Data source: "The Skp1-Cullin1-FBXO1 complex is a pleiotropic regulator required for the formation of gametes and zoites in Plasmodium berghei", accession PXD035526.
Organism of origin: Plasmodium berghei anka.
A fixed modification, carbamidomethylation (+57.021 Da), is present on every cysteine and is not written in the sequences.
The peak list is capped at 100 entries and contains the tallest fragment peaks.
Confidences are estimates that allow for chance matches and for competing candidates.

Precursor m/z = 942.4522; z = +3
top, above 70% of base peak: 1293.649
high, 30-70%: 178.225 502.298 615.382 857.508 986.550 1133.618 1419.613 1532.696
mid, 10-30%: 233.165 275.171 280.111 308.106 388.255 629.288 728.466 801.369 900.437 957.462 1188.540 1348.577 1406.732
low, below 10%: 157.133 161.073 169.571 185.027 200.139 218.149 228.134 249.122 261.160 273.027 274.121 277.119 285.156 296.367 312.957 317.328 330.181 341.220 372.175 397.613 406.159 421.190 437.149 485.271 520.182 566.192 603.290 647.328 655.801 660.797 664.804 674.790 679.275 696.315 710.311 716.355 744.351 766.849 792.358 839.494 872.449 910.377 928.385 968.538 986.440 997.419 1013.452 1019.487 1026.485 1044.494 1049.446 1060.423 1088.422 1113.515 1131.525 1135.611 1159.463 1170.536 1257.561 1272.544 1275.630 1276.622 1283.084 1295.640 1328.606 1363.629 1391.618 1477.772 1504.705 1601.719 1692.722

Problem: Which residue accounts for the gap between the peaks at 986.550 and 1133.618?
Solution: The gap is 147.068, which matches phenylalanine (F), residue mass 147.068.

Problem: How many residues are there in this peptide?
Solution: A total of 26 residues.

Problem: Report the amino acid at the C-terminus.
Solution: Residue: lysine (K).

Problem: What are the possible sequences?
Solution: FLCVSHGVGSSGCAICFEELINIGAK
Match confidence: almost certain, 99%

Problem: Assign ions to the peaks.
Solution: y2 (218.15); y3 (275.17); y4 (388.26); y5 (502.30); y6 (615.38); y7 (728.47); y8 (857.51); y9 (986.55); y10 (1133.62); y11 (1293.65); y11++ (647.33); y12 (1406.73); y13 (1477.77); b2 (261.16); b3 (421.19); b6 (744.35); b7 (801.37); b8 (900.44); b9 (957.46); b10 (1044.49); b11 (1131.53); b12 (1188.54); b13 (1348.58); b13++ (674.79); b14 (1419.61); b14++ (710.31); b15 (1532.70); b15++ (766.85); b16 (1692.72); b19++ (1049.45); y2-H2O (200.14); y5-NH3 (485.27); y8-H2O (839.49); y9-H2O (968.54); y11-H2O (1275.63); y11-NH3 (1276.62); b10-H2O (1026.49); b11-H2O (1113.52); b12-H2O (1170.54); a2 (233.17); a6 (716.36); a8 (872.45); a14 (1391.62); a15 (1504.71); IN internal (228.13); FE-CO internal (249.12); LC internal (274.12); FE internal (277.12); CF-CO internal (280.11); NIG internal (285.16); CF internal (308.11); LIN internal (341.22); EEL internal (372.18); FEE internal (406.16); CFE internal (437.15); CFEE internal (566.19)